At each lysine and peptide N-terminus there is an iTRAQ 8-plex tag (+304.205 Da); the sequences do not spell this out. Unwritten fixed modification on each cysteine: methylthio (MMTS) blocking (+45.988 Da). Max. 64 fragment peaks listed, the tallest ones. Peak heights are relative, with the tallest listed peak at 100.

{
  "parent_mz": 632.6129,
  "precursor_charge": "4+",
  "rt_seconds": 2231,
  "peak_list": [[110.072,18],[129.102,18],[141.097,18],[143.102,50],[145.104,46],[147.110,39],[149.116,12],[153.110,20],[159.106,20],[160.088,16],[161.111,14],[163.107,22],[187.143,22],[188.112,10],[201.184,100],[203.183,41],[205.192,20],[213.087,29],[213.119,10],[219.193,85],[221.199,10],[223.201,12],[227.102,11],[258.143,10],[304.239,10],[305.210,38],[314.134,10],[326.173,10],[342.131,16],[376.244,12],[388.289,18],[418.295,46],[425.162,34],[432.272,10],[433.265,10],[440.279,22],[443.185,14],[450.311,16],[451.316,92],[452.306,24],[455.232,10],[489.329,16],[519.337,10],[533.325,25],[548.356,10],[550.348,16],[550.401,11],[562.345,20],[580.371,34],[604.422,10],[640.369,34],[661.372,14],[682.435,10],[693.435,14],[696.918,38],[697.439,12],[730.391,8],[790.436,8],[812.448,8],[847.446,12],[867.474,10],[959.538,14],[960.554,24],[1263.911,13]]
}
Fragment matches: 451.316 -> y(1) +K | 580.371 -> y(2) +E | 693.435 -> y(3) +L | 418.295 -> b(1) +I | 533.325 -> b(2) +D | 661.372 -> b(3) +Q | 790.436 -> b(4) +E | 847.446 -> b(5) +G | 640.369 -> b(6)^2 +K | 696.918 -> b(7)^2 +I | 867.474 -> b(10)^2 +PDE | 562.345 -> y(2)-H2O | 342.131 -> int. PDE | 305.210 -> intact tag
Putative IDs:
* IDQEGKIPDETLEK (confidence 99%)
Modified residues: only the fixed ones
Molecular formula: C90[13C]21H187N26[15N]3O36
Calculated mass: 2526.4309 Da
Mass error: -3.3 ppm
Share of listed intensity explained: 28%
Bonds covered: 11 of 13
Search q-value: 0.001
Protein: Complex I assembly factor ACAD9, mitochondrial (ACAD9, Q9H845)
Location: 87-100

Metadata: The sample is from Homo sapiens. Cleavage enzyme: trypsin. Spectra from TripleTOF 5600.